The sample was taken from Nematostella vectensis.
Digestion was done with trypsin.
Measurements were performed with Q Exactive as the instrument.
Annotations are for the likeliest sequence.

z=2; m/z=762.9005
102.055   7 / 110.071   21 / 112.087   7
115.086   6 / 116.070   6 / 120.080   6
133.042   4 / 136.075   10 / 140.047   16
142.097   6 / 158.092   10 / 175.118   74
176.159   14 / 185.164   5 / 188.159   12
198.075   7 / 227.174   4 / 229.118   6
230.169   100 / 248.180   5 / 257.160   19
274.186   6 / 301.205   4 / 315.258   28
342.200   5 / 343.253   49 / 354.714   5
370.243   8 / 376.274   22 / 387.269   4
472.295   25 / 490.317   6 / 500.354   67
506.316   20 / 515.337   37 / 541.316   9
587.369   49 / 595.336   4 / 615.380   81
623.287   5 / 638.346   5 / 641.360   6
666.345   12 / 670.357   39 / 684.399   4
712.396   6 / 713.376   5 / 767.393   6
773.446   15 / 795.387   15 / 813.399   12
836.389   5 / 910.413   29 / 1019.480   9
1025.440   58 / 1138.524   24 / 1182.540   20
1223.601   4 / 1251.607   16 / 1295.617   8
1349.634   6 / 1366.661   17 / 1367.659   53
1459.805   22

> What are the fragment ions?
y1 175.12 | y2 274.19 | y3 387.27 | y4 500.35 | y5 615.38 | y8 1019.48 | y9 1182.54 | b1 343.25 | b2 506.32 | b3 666.35 | b4 795.39 | b5 910.41 | b6 1025.44 | b7 1138.52 | b8 1251.61 | y1-NH3 158.09 | y2-NH3 257.16 | y3-NH3 370.24 | y6-H2O 712.40 | y6-NH3 713.38 | a1 315.26 | a3 638.35 | a4 767.39 | int. LL 227.17 | int. DL 229.12 | int. DLL 342.20 | imm(E) 102.06 | imm(R-NH3) 112.09 | imm(C(cam)) 133.04 | imm(Y) 136.08 | whole tag 230.17

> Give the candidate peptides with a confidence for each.
[TMT6plex]-LYC[Carbamidomethyl]EN[Deamidated]DLLVR
Posterior probability: 0.99
Other contenders: none

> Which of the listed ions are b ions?
b1, b2, b3, b4, b5, b6, b7 and b8.

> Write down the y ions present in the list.
y1, y2, y3, y4, y5, y8 and y9.

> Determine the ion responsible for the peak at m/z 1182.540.
The identity of the m/z 1182.540 peak is y9: the last 9 residues (YCENDLLVR), charge 1+.

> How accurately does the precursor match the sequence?
Since the calculated m/z is 762.9001, the error works out to +0.5 ppm.